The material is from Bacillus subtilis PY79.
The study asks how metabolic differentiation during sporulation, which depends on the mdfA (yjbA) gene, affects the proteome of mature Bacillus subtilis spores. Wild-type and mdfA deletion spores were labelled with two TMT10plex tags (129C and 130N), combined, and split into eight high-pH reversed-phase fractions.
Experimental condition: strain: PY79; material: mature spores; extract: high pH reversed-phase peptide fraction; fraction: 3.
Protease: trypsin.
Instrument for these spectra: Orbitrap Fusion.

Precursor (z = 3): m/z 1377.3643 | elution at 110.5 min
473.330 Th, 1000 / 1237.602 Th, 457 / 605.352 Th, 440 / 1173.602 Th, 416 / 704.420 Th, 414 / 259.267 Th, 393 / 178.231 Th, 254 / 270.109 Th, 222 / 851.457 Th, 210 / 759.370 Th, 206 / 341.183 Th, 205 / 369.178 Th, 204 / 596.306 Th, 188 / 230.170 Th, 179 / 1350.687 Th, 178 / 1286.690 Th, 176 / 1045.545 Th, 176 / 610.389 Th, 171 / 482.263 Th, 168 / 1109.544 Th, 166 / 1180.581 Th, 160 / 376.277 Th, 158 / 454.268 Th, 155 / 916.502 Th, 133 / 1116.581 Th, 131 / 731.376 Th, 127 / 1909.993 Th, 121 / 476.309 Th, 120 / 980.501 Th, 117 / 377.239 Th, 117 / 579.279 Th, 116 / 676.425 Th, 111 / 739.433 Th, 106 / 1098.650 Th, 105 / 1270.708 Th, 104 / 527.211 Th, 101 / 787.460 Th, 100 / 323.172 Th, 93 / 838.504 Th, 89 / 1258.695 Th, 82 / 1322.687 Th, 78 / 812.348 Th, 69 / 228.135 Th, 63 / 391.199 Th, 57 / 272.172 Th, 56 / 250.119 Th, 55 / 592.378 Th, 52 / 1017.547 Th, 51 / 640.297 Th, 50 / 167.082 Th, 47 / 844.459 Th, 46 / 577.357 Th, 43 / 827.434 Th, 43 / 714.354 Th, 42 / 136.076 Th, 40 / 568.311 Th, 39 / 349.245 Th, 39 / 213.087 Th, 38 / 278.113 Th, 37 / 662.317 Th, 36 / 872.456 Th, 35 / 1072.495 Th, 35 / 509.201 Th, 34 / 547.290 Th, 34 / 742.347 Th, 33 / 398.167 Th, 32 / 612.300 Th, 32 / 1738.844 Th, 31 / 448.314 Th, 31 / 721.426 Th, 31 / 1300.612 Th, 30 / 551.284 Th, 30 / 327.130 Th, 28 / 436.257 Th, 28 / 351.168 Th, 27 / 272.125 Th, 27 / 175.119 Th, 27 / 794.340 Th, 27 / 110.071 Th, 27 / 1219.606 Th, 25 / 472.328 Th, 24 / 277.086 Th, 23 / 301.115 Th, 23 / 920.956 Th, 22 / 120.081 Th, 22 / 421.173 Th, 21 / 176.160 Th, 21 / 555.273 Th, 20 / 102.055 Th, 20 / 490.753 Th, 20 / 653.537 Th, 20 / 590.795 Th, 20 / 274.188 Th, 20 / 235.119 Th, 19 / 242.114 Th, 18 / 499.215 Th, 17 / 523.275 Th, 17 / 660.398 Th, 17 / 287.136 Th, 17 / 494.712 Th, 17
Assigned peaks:
m/z 376.28: y1 +K(tmt)
m/z 473.33: y2 +P
m/z 610.39: y3 +H
m/z 739.43: y4 +E
m/z 838.50: y5 +V
m/z 1098.65: y7 +FL
m/z 1270.71: y9 +GD
m/z 1909.99: y16
m/z 377.24: b1 +(tmt)-F
m/z 476.31: b2 +V
m/z 605.35: b3 +E
m/z 704.42: b4 +V
m/z 851.46: b5 +M(ox)
m/z 980.50: b6 +E
m/z 1109.54: b7 +E
m/z 1180.58: b8 +A
m/z 1237.60: b9 +G
m/z 1350.69: b10 +L
m/z 592.38: y3-H2O
m/z 721.43: y4-H2O
m/z 787.46: b5-CH4SO
m/z 916.50: b6-CH4SO
m/z 1045.55: b7-CH4SO
m/z 1116.58: b8-CH4SO
m/z 1173.60: b9-CH4SO
m/z 1286.69: b10-CH4SO
m/z 349.25: a1
m/z 448.31: a2
m/z 577.36: a3
m/z 676.43: a4
m/z 1322.69: a10
m/z 228.14: int. LN
m/z 235.12: int. HP
m/z 250.12: int. NY-CO
m/z 270.11: int. PGD
m/z 277.09: int. M(ox)E
m/z 278.11: int. NY
m/z 301.12: int. GDGA
m/z 327.13: int. PGDG
m/z 391.20: int. LNY
m/z 398.17: int. PGDGA
m/z 527.21: int. PGDGAE
m/z 102.06: immonium E
m/z 110.07: immonium H
m/z 120.08: immonium F
m/z 136.08: immonium Y
m/z 230.17: tag ion
Possible sequences:
#1 (tmt)-FVEVM(ox)EEAGLPNGVLNYIPGDGAEIGDFLVEHPK(tmt), fairly high
Mods: a TMT 6/10/11-plex tag on the N-terminus, oxidation on M5 and a TMT 6/10/11-plex tag on K34; Chemical formula: C182[13C]8H291N41[15N]2O57S; Calculated monoisotopic mass: 4129.1124 Da; Mass error: -10.0 ppm; Matched intensity: 66%; Backbone bonds with an ion: 18 of 33; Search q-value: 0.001; Precursor neutral mass: 4129.071 Da